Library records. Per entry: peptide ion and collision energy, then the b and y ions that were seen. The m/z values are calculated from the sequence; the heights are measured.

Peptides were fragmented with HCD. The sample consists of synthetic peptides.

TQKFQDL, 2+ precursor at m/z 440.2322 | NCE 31
132.1019,0.77[y1]  230.1135,0.66[b2]  247.1288,0.40[y2]  358.2085,0.07[b3]
374.6848,0.09[b6++]  375.1874,0.16[y3]  505.2769,0.21[b4]  522.2559,0.08[y4]
633.3355,0.28[b5]  650.3508,1.00[y5]  748.3624,0.23[b6]  778.4094,0.12[y6]

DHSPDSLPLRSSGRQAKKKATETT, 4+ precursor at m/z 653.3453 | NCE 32
120.0655,0.07[y1]  221.1132,0.08[y2]  253.0931,1.00[b2]  340.1252,0.33[b3]
552.2049,0.03[b5]  650.3356,0.01[y6]  654.3486,0.15[b18+++]  687.0588,0.19[y19+++]
703.3915,0.02[y13++]  725.4011,0.01[y20+++]  754.4085,0.02[b21+++]  757.7520,0.73[y21+++]
786.7627,0.81[y22+++]  797.4227,0.03[b22+++]

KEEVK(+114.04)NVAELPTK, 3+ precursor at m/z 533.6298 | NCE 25
147.1128,0.03[y1]  248.1605,0.01[y2]  258.1448,0.02[b2]  329.6921,0.02[y6++]
345.2133,0.22[y3]  364.7005,0.09[b5++]  379.2263,0.03[y7++]  387.1874,0.06[b3]
421.7220,0.11[b6++]  436.2478,0.01[y8++]  458.2973,0.11[y4]  471.2562,0.33[b7++]
486.2558,0.20[b4]  506.7747,0.08[b8++]  557.3168,0.10[y9++]  571.2960,0.03[b9++]
587.3399,0.27[y5]  606.8510,0.02[y10++]  627.8381,0.02[b10++]  658.3770,1.00[y6]
671.3723,0.03[y11++]  726.8883,0.02[b12++]  728.3937,0.08[b5]  735.8936,0.02[y12++]
757.4454,0.12[y7]  842.4366,0.06[b6]  871.4883,0.10[y8]  941.5051,0.01[b7]

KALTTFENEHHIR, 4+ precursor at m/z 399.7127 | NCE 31
175.1190,0.53[y1]  200.1394,0.10[b2]  213.1346,0.09[y3++]  281.6641,0.43[y4++]
288.2030,0.49[y2]  313.2234,0.22[b3]  346.1854,0.09[y5++]  361.1773,0.06[y8+++]
403.2068,0.58[y6++]  414.2711,0.26[b4]  425.2619,1.00[y3]  467.7281,0.75[y7++]
515.3188,0.28[b5]  541.2623,0.68[y8++]  562.3209,0.55[y4]  591.7861,0.08[y9++]
662.3872,0.05[b6]  691.3634,0.17[y5]  805.4064,0.22[y6]  934.4490,0.08[y7]
1081.5173,0.01[y8]

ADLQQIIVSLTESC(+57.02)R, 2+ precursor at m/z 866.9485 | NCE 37
175.1190,0.13[y1]  187.0713,0.06[b2]  300.1554,0.24[b3]  335.1496,0.05[y2]
422.1816,0.25[y3]  428.2140,0.19[b4]  551.2242,0.08[y4]  556.2725,0.20[b5]
652.2719,0.19[y5]  669.3566,0.10[b6]  765.3560,0.17[y6]  782.4407,0.01[b7]
852.3880,0.71[y7]  951.4564,0.71[y8]  1064.5405,1.00[y9]  1177.6245,0.44[y10]
1305.6831,0.30[y11]  1433.7417,0.03[y12]

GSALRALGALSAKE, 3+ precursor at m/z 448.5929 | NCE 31
145.0608,0.24[b2]  148.0604,0.23[y1]  216.0979,0.04[b3]  274.1579,0.14[y5++]
276.1554,0.67[y2]  329.1819,0.07[b4]  335.2057,0.04[b7++]  347.1925,0.31[y3]
434.2245,1.00[y4]  485.2831,0.13[b5]  508.2984,0.18[y10++]  547.3086,0.43[y5]
556.3202,0.35[b6]  564.8404,0.50[y11++]  600.3589,0.86[y12++]  618.3457,0.10[y6]
669.4042,0.19[b7]  675.3672,0.40[y7]  726.4257,0.28[b8]  797.4628,0.53[b9]
910.5469,0.04[b10]

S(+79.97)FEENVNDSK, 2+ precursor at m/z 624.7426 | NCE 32
147.1128,0.19[y1]  234.1448,0.47[y2]  315.0740,0.05[b2]  349.1718,0.15[y3]
444.1166,0.06[b3]  463.2147,0.46[y4]  562.2831,0.20[y5]  676.3260,0.36[y6]
805.3687,1.00[y7]  934.4113,0.52[y8]  1081.4796,0.10[y9]

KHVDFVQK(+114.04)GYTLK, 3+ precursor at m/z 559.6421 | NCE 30
147.1128,0.41[y1]  260.1969,0.12[y2]  266.1612,0.15[b2]  314.1661,0.04[b5++]
361.2445,0.22[y3]  363.7003,0.09[b6++]  365.2296,0.14[b3]  412.2372,0.11[y6++]
427.7296,0.04[b7++]  476.2665,0.16[y7++]  480.2565,0.20[b4]  524.3079,0.14[y4]
525.8007,0.06[y8++]  548.7985,0.14[b8++]  581.3293,1.00[y5]  627.3250,0.50[b5]
656.8484,0.03[y10++]  658.8409,0.04[b10++]  706.3826,0.15[y11++]  726.3933,0.48[b6]
765.9068,0.05[b12++]  774.9121,0.46[y12++]  823.4672,0.72[y6]  854.4519,0.21[b7]
951.5258,0.35[y7]  1050.5942,0.04[y8]  1312.6896,0.06[y10]

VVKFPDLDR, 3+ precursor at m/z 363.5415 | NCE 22
175.1190,0.13[y1]  199.1441,0.13[b2]  202.1186,0.02[y3++]  290.1459,0.10[y2]
308.1585,0.11[y5++]  327.2391,0.02[b3]  343.6972,0.04[b6++]  381.6927,0.11[y6++]
403.2299,0.23[y3]  445.7402,1.00[y7++]  474.3075,0.06[b4]  495.2744,0.76[y8++]
518.2569,0.13[y4]  615.3097,0.94[y5]  686.3872,0.02[b6]  762.3781,0.67[y6]

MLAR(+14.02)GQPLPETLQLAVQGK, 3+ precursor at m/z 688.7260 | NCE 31
147.1128,0.02[y1]  204.1343,0.13[y2]  245.1318,0.05[b2]  332.1928,0.16[y3]
336.1865,0.21[b6++]  384.7129,0.57[b7++]  431.2613,0.16[y4]  441.2549,0.13[b8++]
502.2984,0.26[y5]  554.3026,0.02[b10++]  592.3377,0.42[y11++]  604.8264,0.05[b11++]
615.3824,0.25[y6]  671.3657,0.85[b6]  743.4410,0.27[y7]  761.4354,0.10[y14++]
768.4185,0.07[b7]  781.9398,0.02[b14++]  856.5251,0.12[y8]  881.5026,0.92[b8]
957.5728,0.22[y9]  1086.6154,0.09[y10]  1107.5979,0.06[b10]  1183.6681,1.00[y11]
1208.6456,0.05[b11]  1321.7296,0.05[b12]